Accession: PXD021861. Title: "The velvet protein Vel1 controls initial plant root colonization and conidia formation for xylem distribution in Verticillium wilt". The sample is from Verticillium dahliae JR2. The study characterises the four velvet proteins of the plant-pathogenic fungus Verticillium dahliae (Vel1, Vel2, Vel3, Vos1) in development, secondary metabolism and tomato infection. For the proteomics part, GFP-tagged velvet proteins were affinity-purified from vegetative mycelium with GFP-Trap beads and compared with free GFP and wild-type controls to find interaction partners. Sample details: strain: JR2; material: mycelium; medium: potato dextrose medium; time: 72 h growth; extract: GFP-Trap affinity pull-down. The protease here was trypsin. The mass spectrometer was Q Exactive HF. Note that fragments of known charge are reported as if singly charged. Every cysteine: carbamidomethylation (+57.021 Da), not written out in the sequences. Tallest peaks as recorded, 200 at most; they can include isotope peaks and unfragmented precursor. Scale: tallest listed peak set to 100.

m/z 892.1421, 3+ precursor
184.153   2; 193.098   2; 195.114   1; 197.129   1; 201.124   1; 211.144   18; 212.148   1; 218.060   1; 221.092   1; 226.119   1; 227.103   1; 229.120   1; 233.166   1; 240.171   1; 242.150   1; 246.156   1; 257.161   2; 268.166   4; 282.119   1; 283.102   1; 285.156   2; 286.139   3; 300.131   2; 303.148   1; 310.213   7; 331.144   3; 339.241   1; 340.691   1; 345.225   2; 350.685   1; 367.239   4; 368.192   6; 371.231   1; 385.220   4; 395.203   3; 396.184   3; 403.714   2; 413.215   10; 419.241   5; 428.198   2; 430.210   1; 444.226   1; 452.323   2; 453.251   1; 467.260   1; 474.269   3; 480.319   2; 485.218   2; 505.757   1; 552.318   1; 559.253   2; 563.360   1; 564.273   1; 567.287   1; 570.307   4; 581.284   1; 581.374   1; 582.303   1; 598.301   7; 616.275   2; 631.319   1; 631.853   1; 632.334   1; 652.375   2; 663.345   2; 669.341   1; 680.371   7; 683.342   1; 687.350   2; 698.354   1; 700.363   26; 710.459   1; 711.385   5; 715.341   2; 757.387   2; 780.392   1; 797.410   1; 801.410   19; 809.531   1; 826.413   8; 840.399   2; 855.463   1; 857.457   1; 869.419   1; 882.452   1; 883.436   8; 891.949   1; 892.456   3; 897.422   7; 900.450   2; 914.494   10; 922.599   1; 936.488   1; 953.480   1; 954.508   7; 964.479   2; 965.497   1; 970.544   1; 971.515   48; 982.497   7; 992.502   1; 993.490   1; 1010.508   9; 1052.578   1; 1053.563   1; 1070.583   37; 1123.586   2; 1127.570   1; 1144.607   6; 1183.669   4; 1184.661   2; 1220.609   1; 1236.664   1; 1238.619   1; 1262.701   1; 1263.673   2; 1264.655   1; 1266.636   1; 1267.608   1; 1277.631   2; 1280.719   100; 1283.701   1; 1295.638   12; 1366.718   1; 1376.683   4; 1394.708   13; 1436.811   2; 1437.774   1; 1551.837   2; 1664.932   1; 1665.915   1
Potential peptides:
#1 QGGGIPAVCGILDGVPIVGLTPEEVAR 0.99
Modified residues: only the fixed ones
Share of listed intensity explained: 77%
Bonds covered: 19 of 26
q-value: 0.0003
Observed mass: 2673.404 Da
Order not fixed by the main ion series: Q1-G4, P6-V8, P22-E23, A26-R27
Fragment annotation: 246.16 y2, 345.23 y3, 474.27 y4, 700.36 y6, 350.69 y6(2+), 801.41 y7, 914.49 y8, 971.52 y9, 1070.58 y10, 1183.67 y11, 1280.72 y12, 1436.81 y14, 1551.84 y15, 1664.93 y16, 300.13 b4, 413.22 b5, 680.37 b8, 840.40 b9, 897.42 b10, 1010.51 b11, 1123.59 b12, 1238.62 b13, 1295.64 b14, 1394.71 b15, 683.34 y6-17, 1052.58 y10-18, 1053.56 y10-17, 1262.70 y12-18, 631.85 y12-18(2+), 1236.66 y25-17(2+), 282.12 b4-18, 283.10 b4-17, 395.20 b5-18, 396.18 b5-17, 564.27 b7-17, 663.35 b8-17, 992.50 b11-18, 993.49 b11-17, 1220.61 b13-18, 1277.63 b14-18, 385.22 a5, 652.38 a8, 1366.72 a15, 197.13 internal VP, 201.12 internal LD-28, 211.14 internal IP, 218.06 internal CG, 227.10 internal PE, 229.12 internal LD, 268.17 internal GIP, 285.16 internal GGGI, 286.14 internal LDG, 310.21 internal VPI, 331.14 internal AVC, 371.23 internal VGLT, 428.20 internal PAVC, 430.21 internal VCGI, 444.23 internal CGIL, 480.32 internal PIVGL, 485.22 internal PAVCG, 598.30 internal PAVCGI, 212.15 internal IP iso1